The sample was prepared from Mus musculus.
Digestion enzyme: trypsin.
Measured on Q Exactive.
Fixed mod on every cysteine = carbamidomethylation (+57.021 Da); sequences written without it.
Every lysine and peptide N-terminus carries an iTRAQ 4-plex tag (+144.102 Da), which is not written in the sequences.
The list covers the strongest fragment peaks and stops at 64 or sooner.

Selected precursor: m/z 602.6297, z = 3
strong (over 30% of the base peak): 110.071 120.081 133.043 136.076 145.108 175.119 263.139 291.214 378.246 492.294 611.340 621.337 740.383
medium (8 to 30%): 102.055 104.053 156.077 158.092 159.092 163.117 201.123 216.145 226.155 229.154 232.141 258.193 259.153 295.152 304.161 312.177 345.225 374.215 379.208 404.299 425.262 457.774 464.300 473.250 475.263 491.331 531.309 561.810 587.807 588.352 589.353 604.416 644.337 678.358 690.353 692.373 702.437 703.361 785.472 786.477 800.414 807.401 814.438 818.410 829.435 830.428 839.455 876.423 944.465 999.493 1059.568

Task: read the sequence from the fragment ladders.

Charge 3+ and m/z 602.6297 put the neutral mass of the precursor at 1804.867 Da.

Starting from water plus a proton (19.018), the y series reads from the C-terminus:
y1 175.119: +156.101 = R
y2 312.177: +137.058 = H
y3 425.262: +113.085 = L/I
y4 611.340: +186.078 = W
y5 740.383: +129.043 = E
y6 839.455: +99.072 = V
MH+ - last y ion: 966.42 = a gap that this step does not resolve

Starting from a proton (1.007), the b series reads from the N-terminus:
b1 216.145: +215.138 = A with the terminal +144.10
b2 379.208: +163.063 = Y
b3 492.294: +113.086 = L/I
b4 621.337: +129.043 = E
b5 678.358: +57.021 = G
b6 807.401: +129.043 = E

Given the precursor mass, the b ion at 807.401 and the y ion at 839.455 break bonds that are 160.03 apart: C(+57.02)

Spectrum assigned to AYLEGECVEWLHR (calc. 1804.869 Da). The mass differences alone cannot distinguish L from I.

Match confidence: confident
Ion assignments:
mz,ion
102.06,immonium E
110.07,immonium H
133.04,immonium C(cam)
136.08,immonium Y
145.11,cleaved tag
158.09,y1-NH3
159.09,immonium W
175.12,y1
216.15,b1
295.15,y2-NH3
312.18,y2
379.21,b2
425.26,y3
464.30,a3
492.29,b3
611.34,y4
621.34,b4
678.36,b5
740.38,y5
807.40,b6
839.46,y6